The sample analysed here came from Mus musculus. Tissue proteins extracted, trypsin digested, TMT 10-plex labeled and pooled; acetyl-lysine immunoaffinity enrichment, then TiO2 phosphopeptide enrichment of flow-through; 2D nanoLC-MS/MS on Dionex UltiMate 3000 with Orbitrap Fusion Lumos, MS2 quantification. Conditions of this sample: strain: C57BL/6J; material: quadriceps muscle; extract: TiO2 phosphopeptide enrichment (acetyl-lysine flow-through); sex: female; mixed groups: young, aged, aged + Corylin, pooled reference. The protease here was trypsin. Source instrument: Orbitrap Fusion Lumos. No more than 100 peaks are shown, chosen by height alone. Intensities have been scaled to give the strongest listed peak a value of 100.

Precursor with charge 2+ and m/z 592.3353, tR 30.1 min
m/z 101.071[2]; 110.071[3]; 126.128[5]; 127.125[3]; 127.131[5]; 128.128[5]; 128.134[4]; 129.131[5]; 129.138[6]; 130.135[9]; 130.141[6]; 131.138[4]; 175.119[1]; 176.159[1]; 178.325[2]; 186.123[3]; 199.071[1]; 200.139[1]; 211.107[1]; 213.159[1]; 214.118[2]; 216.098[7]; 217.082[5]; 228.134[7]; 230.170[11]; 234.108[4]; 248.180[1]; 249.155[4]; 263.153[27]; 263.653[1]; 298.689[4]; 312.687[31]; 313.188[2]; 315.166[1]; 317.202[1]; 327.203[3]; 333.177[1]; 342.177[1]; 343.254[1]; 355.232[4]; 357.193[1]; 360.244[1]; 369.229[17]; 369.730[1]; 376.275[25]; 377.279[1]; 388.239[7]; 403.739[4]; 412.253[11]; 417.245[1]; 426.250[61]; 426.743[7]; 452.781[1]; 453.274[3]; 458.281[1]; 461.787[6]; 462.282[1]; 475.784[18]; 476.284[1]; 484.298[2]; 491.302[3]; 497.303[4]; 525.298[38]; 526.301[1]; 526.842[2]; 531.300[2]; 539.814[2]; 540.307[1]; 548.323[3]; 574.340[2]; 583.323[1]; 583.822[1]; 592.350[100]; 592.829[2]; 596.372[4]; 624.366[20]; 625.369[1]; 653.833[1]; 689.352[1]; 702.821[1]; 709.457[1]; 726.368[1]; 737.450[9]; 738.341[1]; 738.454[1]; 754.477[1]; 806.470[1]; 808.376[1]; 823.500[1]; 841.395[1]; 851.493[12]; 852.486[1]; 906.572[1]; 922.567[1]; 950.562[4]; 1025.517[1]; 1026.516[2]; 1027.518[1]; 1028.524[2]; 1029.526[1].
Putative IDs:
#1 (tmt)-SAHVLNVQS (confidence 99%)
Modifications: a TMT 6/10/11-plex tag on the N-terminus
Formula: C48[13C]4H87N14[15N]O16
Intensity explained: 59%
Bonds covered: 8 of 8
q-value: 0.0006
Protein: Isoform 2 of PDZ and LIM domain protein 7 (Pdlim7, Q3TJD7-2)
Observed mass: 1182.656 Da
Order not shown by the fragments: none
Ion assignments: b_6 2+ = 426.250, b_3 = 525.298, b_4 2+ = 312.687, b_4 = 624.366, b_7 2+ = 475.784, b_5 2+ = 369.229, b_6 = 851.493, whole tag = 230.170, b_5 = 737.450, reporter = 130.135, LN internal = 228.134, y_2-H2O = 216.098, b_2 = 388.239, reporter = 130.141, reporter = 129.138, y_2-NH3 = 217.082, reporter = 129.131, reporter = 126.128, reporter = 127.131, reporter = 128.128, b_7 = 950.562, a_3 = 497.303, y_2 = 234.108, reporter = 128.134, a_4 = 596.372, reporter = 131.138, reporter = 127.125, VLN internal = 327.203, NV-CO internal = 186.123, immonium H = 110.071, b_8 2+ = 539.814, NV internal = 214.118, immonium Q = 101.071, b_8-NH3 2+ = 531.300, b_4 2+ isotope = 313.188, b_7 2+ isotope = 476.284, p-NH3 2+ = 583.822, a_6 = 823.500, b_6-H2O 2+ = 417.245, a_7 = 922.567, VL internal = 213.159, b_3 isotope = 526.301, a_2 = 360.244, b_1 = 317.202, b_5 2+ isotope = 369.730, a_5 = 709.457, y_3-H2O = 315.166, b_5 isotope = 738.454, NVQ internal = 342.177, y_3 = 333.177, b_4 isotope = 625.369, LN-CO internal = 200.139